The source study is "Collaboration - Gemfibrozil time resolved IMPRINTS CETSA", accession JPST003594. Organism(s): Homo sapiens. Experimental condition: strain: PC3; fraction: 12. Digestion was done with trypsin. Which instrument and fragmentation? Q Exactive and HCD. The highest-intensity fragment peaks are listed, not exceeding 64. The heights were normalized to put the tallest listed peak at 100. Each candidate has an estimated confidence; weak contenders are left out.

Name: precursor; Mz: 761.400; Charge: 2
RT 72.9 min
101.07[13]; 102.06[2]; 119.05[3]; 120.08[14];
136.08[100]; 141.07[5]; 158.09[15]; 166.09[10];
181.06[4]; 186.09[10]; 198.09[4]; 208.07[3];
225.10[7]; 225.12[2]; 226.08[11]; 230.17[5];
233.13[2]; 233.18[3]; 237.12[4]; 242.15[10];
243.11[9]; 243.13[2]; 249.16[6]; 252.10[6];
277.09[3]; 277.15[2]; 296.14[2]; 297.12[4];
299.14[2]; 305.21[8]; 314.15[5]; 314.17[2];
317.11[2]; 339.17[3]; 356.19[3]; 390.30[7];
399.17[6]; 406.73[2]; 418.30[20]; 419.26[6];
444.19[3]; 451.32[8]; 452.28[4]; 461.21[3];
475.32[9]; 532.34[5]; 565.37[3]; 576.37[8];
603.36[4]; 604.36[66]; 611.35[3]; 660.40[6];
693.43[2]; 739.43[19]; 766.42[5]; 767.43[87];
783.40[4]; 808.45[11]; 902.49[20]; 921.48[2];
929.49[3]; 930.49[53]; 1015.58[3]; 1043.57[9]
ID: (tmtpro)-LGEYYLQNAF, 0.99
Mods: a TMTpro tag on the N-terminus; Chemical formula: C66[13C]7H105N13[15N]2O20; Bonds covered: 8 of 9; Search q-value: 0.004; Protein match: Alpha-fetoprotein (AFP, P02771); Organism: Homo sapiens; Measured neutral mass: 1520.785 Da; Order taken from the database: Q7-N8
Annotation:
* 101.07 = Q immonium
* 102.06 = E immonium
* 120.08 = F immonium
* 136.08 = Y immonium
* 158.09 = internal NA-CO
* 166.09 = y1+
* 186.09 = internal NA
* 237.12 = y2+
* 242.15 = internal LQ
* 243.11 = internal QN
* 249.16 = internal YL-CO
* 277.15 = internal YL
* 305.21 = tag ion
* 314.15 = internal QNA
* 356.19 = internal LQN
* 390.30 = a1+
* 418.30 = b1+
* 461.21 = y4-H2O+
* 475.32 = b2+
* 576.37 = a3+
* 604.36 = b3+
* 739.43 = a4+
* 767.43 = b4+
* 902.49 = a5+
* 930.49 = b5+
* 1015.58 = a6+
* 1043.57 = b6+